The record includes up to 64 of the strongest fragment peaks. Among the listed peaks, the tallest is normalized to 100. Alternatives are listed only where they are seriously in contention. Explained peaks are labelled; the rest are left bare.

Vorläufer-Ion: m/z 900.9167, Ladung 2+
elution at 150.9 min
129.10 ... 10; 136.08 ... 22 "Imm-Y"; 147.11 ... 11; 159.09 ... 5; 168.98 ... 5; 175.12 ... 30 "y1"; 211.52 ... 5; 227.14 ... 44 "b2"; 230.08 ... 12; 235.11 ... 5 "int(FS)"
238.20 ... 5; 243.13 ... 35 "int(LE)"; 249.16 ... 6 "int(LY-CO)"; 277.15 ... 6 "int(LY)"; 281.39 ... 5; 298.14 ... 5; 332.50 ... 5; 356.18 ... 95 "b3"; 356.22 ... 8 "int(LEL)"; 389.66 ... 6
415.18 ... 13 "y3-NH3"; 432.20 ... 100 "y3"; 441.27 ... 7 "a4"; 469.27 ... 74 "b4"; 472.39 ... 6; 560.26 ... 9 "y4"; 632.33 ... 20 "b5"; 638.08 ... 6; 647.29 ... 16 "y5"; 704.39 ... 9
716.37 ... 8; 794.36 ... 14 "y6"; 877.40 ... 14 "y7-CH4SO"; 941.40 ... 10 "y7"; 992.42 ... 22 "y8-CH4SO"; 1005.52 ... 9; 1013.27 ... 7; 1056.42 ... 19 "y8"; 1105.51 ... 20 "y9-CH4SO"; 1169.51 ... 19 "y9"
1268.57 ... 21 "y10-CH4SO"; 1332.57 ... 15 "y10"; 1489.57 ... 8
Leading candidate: [Acetyl]-ALELYLDM[Oxidation]FSQPC[Carbamidomethyl]R
Estimated confidence: 0.99
Alternative assignments: none in contention
PTMs: acetylation on the N-terminus, oxidation on M8 and carbamidomethylation on C13
Elemental formula: C79H121N19O25S2
Theoretical neutral mass: 1799.8222 Da
Explained intensity: 83%
Bond coverage: 11 of 13
Protein match: glutathione transferase (gstt1b, A0A8P4KIW5)
Neutral mass: 1799.819 Da

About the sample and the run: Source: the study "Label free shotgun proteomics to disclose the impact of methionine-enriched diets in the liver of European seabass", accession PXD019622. The sample originates from Dicentrarchus labrax. Experimental condition: material: liver; time: 85 days of feeding. The proteins underwent trypsin digestion. Instrument used: Q Exactive.